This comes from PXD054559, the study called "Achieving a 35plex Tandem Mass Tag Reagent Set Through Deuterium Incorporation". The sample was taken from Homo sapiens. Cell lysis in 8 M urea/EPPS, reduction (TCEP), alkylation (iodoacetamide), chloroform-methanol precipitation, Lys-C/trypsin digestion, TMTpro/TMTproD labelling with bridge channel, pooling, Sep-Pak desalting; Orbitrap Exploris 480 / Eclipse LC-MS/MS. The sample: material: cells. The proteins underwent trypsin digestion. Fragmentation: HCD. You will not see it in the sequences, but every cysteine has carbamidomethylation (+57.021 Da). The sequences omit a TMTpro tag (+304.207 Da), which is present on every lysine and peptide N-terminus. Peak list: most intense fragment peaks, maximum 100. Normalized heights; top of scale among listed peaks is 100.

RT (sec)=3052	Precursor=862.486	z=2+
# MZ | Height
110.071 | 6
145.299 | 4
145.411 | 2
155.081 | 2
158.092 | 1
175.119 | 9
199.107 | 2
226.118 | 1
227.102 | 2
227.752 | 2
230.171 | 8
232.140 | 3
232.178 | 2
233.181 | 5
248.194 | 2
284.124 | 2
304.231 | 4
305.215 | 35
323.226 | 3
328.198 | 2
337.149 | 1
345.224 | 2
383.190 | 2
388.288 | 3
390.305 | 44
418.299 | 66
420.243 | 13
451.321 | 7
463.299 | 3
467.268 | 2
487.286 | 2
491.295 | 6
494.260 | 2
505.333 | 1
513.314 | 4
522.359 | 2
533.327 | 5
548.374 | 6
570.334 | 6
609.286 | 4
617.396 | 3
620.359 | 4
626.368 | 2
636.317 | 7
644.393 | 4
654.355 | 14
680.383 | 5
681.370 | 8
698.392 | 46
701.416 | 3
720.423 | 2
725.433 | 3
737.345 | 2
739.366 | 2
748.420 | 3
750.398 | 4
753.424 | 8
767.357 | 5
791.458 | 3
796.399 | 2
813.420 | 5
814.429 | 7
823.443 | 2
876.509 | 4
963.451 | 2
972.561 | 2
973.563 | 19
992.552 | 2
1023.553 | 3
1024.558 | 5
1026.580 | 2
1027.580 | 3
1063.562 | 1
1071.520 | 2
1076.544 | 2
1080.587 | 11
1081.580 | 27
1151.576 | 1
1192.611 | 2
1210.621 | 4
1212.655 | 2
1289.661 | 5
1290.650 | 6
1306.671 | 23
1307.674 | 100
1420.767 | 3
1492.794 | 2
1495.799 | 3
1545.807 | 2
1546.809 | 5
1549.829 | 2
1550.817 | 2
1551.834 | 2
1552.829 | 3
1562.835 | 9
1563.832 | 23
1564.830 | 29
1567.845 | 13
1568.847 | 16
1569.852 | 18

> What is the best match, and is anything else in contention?
IPEGPIDQGPAIGR (secure)

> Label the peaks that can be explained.
175.12: y1, 232.14: y2, 345.22: y3, 513.31: y5, 570.33: y6, 698.39: y7, 813.42: y8, 1023.55: y10, 1080.59: y11, 1306.67: y13, 418.30: b1, 644.39: b3, 701.42: b4, 1026.58: b7, 158.09: y1-NH3, 328.20: y3-NH3, 681.37: y7-NH3, 796.40: y8-NH3, 1063.56: y11-NH3, 390.31: a1, 226.12: internal GPA, 284.12: internal PEG, 383.19: internal GPID, 494.26: internal PEGPI, 609.29: internal PEGPID, 305.22: cleaved tag

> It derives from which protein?
Alpha-(1,6)-fucosyltransferase (FUT8, Q9BYC5), residues 69 to 82.

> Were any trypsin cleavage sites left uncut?
No, none.

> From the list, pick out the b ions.
b1, b3, b4 and b7.